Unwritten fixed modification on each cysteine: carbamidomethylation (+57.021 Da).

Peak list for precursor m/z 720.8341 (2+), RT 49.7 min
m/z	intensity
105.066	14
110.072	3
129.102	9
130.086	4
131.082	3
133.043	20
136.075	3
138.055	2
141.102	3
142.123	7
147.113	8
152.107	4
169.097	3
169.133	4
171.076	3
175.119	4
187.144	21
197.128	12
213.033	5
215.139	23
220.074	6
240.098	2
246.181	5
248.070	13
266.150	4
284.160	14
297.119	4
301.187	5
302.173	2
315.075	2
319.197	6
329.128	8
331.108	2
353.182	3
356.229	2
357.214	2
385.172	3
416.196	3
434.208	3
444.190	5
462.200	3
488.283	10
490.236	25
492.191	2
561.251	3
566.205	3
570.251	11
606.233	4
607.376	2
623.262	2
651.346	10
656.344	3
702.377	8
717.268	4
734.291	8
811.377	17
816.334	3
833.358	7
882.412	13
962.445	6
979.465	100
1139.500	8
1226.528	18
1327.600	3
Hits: {"LTSCPACYNQVK": "99%"}
Molecular formula: C60H97N17O20S2; Matched intensity: 77%; Bond coverage: 9 of 11; Source protein: Laminin subunit gamma-2 (Lamc2, Q61092); Position in protein: 607-618; Measured neutral mass: 1439.654 Da; Peptide ends: one end was not made by the enzyme; Order not shown by the fragments: L1-T2, N9-Q10
What each peak is:
- y1-H2O, 129.102
- y1-NH3, 130.086
- imm C(cam), 133.043
- imm Y, 136.075
- PA-CO internal, 141.102
- y1, 147.113
- PA internal, 169.097
- a2, 187.144
- b2-H2O, 197.128
- b2, 215.139
- SC-CO internal, 220.074
- y2, 246.181
- SC internal, 248.070
- b3-H2O, 284.160
- b3, 302.173
- CPA internal, 329.128
- y3-H2O, 356.229
- y3-NH3, 357.214
- a4, 434.208
- b4-H2O, 444.190
- b4, 462.200
- y4, 488.283
- y8++, 490.236
- PACY internal, 492.191
- CYNQ internal, 566.205
- y9++, 570.251
- PACYN internal, 606.233
- y5, 651.346
- PACYNQ internal, 734.291
- y6, 811.377
- y7, 882.412
- y8-NH3, 962.445
- y8, 979.465
- y9, 1139.500
- y10, 1226.528

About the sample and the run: The biological source of the sample is Mus musculus. Sample details: genotype: wild type; material: lung; extract: integral membrane fraction (carbonate-extracted); time: adult. Enzymatic digestion was performed using trypsin.